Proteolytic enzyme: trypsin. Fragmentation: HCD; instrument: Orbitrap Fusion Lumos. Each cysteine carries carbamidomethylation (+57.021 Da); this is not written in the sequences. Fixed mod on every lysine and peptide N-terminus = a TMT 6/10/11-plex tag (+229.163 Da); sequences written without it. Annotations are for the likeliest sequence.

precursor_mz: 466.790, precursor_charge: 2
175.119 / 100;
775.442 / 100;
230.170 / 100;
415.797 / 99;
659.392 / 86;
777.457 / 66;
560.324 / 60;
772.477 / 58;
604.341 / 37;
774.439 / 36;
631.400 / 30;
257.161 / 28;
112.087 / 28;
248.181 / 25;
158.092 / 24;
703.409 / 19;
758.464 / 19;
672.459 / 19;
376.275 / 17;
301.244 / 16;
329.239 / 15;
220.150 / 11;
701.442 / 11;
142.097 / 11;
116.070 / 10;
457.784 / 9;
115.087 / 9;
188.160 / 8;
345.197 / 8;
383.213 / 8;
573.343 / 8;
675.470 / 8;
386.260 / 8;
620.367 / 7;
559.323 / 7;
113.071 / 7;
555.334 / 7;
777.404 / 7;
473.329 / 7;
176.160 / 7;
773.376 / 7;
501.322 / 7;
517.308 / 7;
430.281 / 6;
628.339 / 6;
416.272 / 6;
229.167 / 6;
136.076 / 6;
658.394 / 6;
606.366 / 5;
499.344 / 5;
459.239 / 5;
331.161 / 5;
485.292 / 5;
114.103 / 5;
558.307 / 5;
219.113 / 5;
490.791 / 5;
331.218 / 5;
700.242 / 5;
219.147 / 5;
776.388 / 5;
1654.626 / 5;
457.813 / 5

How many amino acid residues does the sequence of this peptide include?
Residue count: 7.

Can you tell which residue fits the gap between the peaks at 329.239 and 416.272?
Taking the difference yields 87.033, in agreement with serine (S), residue mass 87.032.

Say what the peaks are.
y1 = 175.119 | y4 = 430.281 | y5 = 517.308 | y6 = 604.341 | b1 = 329.239 | b2 = 416.272 | b4 = 560.324 | b5 = 659.392 | b6 = 758.464 | y1-NH3 = 158.092 | y2-NH3 = 257.161 | b3-H2O = 485.292 | a1 = 301.244 | a5 = 631.400 | precursor-H2O(2+) = 457.784 | internal SSGV = 331.161 | imm R-NH3 = 112.087 | cleaved tag = 230.170

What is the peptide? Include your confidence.
VSSGVVR
Confidence in the match: 99%
Lower-ranked matches: -

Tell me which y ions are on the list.
y1, y4, y5 and y6.

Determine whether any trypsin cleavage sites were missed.
No missed sites.

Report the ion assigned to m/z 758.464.
m/z 758.464 is b6: the first 6 residues (VSSGVV), charge 1+.

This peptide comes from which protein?
Circadian clock oscillator protein KaiC (kaiC, Q79PF4), residues 263 to 269.